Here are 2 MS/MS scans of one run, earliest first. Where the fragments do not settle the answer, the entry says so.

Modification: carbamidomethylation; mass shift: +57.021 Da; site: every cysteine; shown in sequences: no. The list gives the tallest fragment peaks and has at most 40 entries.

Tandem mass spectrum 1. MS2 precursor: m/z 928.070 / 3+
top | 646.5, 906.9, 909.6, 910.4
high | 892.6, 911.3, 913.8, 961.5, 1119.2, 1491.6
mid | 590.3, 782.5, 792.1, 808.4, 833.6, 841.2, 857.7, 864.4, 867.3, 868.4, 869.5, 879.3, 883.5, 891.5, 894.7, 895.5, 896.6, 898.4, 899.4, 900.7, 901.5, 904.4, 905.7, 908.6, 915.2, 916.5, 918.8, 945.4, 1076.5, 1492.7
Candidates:
1) FNM(ox)HGDANTIVCN(deam)SKDGGAWGTEQR (75%)
2) FNM(ox)HGDAN(deam)TIVCNSKDGGAWGTEQR (10%)
Observed mass: 2781.188 Da
Marked peaks (best match): 590.3 y5, 646.5 y12++, 792.1 y22+++, 833.6 y15++, 841.2 y23+++, 879.3 y24+++, 904.4 y8, 961.5 y9, 1076.5 y10, 1119.2 y21++, 1491.6 b13, 1492.7 b13 iso1

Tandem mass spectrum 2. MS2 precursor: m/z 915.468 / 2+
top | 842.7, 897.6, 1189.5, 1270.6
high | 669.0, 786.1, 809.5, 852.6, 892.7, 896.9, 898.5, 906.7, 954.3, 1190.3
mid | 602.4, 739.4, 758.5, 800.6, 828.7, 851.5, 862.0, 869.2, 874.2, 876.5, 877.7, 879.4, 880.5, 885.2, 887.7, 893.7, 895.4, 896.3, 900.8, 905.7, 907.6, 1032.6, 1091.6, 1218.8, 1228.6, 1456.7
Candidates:
1) VLHS(fo)FGEGVHHLDNLK (85%)
Calculated mass: 1828.9220 Da
Cleavages seen: 9 of 15
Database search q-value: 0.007
Observed mass: 1828.921 Da
Residues the ladder does not order: V1-L2, H3-F5, G6-E7, G8-V9, L12-D13
Marked peaks: 602.4 y5, 739.4 y6, 786.1 b14++, 809.5 y14++, 842.7 b15++, 876.5 y7, 906.7 precursor-H2O++, 954.3 b9, 1032.6 y9, 1091.6 b10, 1218.8 y11, 1228.6 b11, 1456.7 b13

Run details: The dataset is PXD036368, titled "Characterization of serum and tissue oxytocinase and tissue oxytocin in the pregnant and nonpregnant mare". The analysed material came from Equus caballus. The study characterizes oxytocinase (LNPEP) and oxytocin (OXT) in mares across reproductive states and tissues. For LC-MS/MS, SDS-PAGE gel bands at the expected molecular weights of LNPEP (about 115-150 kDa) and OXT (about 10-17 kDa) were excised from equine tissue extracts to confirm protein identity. The peptides come from proteins digested with trypsin. Note that the instrument was Orbitrap Fusion. Expect fragment mass errors of up to 0.5 m/z.